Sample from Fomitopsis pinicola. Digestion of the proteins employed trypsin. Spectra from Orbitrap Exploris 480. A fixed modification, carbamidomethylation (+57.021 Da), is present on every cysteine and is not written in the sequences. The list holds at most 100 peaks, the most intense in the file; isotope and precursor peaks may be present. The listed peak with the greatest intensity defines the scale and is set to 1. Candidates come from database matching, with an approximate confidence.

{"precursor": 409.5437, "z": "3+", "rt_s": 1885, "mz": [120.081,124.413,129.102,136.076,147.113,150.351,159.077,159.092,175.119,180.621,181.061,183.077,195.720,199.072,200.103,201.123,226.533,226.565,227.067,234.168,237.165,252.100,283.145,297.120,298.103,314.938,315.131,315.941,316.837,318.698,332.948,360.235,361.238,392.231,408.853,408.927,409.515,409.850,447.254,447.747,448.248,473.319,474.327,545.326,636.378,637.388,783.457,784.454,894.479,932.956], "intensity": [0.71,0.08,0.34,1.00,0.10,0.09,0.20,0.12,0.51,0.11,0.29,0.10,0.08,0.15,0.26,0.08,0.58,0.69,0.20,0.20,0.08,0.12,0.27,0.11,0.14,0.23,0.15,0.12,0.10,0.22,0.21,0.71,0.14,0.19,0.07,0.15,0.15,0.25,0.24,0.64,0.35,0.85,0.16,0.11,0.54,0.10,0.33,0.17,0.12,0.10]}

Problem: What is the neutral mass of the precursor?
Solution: That works out to 1225.609 Da: (m/z − 1.00728) × 3.

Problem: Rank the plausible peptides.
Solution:
1. EDAQFYLGKR, 0.99

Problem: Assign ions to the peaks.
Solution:
Imm-F 120.081
Imm-Y 136.076
y1 175.119
y3^2+ 180.621
AQ internal 200.103
y4^2+ 237.165
b3-H2O 298.103
DAQ internal 315.131
y5^2+ 318.698
y3 360.235
y3 13C 361.238
y6^2+ 392.231
y7-NH3^2+ 447.747
y7-NH3^2+ 13C 448.248
y4 473.319
y4 13C 474.327
y5 636.378
y6 783.457
y6 13C 784.454
y7-NH3 894.479

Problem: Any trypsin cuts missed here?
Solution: Yes; the enzyme missed 1, after K9.

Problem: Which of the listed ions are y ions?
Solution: y1, y3, y4, y5 and y6.

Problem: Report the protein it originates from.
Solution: 60S ribosomal protein L33-A-like protein (DAEQUDRAFT_732561, A0A165LJA5, Daedalea quercina), residues 38 to 47 (other genes whose proteins hold it: 1).